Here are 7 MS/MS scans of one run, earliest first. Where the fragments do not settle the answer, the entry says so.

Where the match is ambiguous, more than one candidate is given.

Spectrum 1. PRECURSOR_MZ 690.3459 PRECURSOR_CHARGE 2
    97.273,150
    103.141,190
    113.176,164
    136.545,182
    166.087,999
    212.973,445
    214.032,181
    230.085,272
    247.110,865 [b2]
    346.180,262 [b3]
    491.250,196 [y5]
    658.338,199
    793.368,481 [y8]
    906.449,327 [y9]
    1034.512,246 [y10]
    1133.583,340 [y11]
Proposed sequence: VM[Oxidation]VQINTSGEASK (fairly high, 90%)
PTMs: oxidation on M2
Theoretical neutral mass: 1378.6762 Da
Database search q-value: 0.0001
Order taken from the database: V1-M2, N6-S8, G9-K13

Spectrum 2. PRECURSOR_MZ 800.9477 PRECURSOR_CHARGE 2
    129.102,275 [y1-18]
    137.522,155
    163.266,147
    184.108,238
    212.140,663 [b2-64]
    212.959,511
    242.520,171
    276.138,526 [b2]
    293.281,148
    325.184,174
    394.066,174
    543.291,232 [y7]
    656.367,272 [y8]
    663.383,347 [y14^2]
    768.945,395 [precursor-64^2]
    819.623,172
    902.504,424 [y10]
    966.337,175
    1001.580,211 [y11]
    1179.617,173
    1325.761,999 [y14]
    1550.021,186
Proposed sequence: M[Oxidation]KPQVVFVLGGPGAGK (fairly high, 90%)
PTMs: oxidation on M1
Theoretical neutral mass: 1599.8807 Da
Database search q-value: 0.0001
Order taken from the database: M1-K2, P3-V5, F7-V8, G10-K16

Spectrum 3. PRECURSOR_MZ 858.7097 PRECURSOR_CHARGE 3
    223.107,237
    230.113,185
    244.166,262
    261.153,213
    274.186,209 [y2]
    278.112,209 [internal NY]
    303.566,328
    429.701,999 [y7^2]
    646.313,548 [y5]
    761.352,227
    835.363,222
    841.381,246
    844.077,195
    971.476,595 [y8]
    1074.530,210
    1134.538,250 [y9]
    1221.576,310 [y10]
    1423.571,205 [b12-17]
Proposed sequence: NGNYC[Propionamide]VLQM[Oxidation]DQSYIPDENEVR (fairly high, 90%)
PTMs: propionamide on C5 and oxidation on M9
Theoretical neutral mass: 2573.1163 Da
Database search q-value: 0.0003
Order taken from the database: N1-Q11, P15-D16, E17-E19, V20-R21

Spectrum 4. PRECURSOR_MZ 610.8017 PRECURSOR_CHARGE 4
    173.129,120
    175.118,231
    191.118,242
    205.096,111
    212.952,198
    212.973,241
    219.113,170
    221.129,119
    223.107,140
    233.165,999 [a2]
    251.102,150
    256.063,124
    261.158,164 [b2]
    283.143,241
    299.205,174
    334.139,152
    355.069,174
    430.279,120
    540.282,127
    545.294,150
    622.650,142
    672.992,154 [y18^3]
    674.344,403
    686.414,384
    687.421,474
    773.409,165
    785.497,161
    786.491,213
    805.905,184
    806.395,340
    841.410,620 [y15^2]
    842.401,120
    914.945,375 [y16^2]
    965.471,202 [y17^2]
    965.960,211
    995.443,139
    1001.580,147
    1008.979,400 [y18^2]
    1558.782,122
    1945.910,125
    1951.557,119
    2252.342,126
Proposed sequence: LFYSTFATEDRKEGMAAFVEK (fairly high, 90%)
PTMs: none
Theoretical neutral mass: 2439.1780 Da
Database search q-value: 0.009
Order taken from the database: L1-F2, A7-K21

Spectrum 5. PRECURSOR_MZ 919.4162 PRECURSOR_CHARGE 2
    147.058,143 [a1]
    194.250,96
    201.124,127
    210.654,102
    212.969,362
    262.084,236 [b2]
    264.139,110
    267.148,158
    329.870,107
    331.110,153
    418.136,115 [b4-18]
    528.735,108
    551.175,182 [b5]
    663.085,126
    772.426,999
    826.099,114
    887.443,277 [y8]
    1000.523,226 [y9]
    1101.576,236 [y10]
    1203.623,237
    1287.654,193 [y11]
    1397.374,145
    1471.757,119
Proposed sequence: C[Propionamide]SSSDWTLDPQELASK (fairly high, 90%)
PTMs: propionamide on C1
Theoretical neutral mass: 1836.8200 Da
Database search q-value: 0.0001
Order taken from the database: C1-S2, S3-D5, D9-K16

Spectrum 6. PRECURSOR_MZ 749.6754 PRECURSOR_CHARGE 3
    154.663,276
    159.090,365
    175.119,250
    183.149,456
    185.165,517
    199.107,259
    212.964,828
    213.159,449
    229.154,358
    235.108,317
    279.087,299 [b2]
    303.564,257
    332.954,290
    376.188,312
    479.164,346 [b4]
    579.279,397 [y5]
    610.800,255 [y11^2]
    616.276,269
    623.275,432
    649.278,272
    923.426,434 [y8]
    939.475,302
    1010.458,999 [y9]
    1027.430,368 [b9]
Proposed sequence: MM[Oxidation]AEIYTNGPISC[Propionamide]GIMATEK (low, 60%) / M[Oxidation]MAEIYTNGPISC[Propionamide]GIMATEK (very low, 30%)
Same sequence; the site is what is uncertain.

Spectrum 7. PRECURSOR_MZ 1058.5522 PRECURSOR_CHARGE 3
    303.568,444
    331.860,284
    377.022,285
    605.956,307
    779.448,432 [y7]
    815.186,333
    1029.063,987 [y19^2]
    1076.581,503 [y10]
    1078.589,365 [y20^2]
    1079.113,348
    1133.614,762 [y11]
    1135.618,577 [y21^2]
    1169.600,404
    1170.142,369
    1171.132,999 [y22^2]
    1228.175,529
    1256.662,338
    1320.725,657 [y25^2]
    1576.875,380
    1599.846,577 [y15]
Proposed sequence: SIFGEDALANVSIEKPIQQGPEAPVTGHIR (fairly high, 90%)
PTMs: none
Theoretical neutral mass: 3172.6517 Da
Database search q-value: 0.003
Order taken from the database: S1-E5, D6-L8, S12-K15, P16-Q19, P21-A23, P24-R30

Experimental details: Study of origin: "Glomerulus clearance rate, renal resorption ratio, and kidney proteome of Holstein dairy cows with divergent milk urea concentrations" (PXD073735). Sample organism: Bos taurus. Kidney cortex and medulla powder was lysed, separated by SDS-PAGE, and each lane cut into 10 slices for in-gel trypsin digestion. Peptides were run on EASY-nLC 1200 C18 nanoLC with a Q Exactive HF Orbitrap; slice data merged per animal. Sample details: strain: German Holstein; material: kidney cortex and medulla; medium: total mixed ration, 15% crude protein. Proteolytic enzyme: trypsin. The peptides were measured on Q Exactive HF.